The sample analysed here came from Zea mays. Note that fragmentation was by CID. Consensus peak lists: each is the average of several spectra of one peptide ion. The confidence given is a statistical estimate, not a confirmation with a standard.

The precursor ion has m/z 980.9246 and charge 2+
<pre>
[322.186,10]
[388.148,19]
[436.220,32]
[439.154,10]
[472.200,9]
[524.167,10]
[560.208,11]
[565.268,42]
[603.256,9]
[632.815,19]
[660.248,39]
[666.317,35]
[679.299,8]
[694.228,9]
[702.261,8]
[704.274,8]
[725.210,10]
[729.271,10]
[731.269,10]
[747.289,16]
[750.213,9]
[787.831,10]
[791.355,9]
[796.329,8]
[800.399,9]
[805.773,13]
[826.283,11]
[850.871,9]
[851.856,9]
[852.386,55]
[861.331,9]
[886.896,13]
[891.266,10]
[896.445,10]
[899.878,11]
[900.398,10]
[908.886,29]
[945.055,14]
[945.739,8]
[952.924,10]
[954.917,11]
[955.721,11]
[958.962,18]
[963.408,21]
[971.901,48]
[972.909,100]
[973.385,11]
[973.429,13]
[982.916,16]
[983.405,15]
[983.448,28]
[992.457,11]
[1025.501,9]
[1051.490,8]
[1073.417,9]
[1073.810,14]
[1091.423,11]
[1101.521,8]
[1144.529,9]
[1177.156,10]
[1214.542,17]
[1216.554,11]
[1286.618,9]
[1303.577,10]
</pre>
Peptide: GSNQN(deam)GTSGGTFWTEGGFR
Confidence in the match: 0.75
Close rivals: GSN(deam)QNGTSGGTFWTEGGFR [0.15]; GSNQ(deam)NGTSGGTFWTEGGFR [0.10]
Too few site-determining ions to place the modification firmly.
Peak labels, assuming the first:
y(2)	322.186
y(4)	436.220
y(5)	565.268
b(7)	660.248
y(6)	666.317
b(8)-H2O	729.271
b(8)	747.289
y(15) 2+	787.831
y(16) 2+	851.856
y(7)	852.386
b(10)	861.331
y(17)-H2O 2+	899.878
y(17)-NH3 2+	900.398
y(17) 2+	908.886
parent-H2O 2+	971.901
b(12)-H2O	1091.423
y(11)	1214.542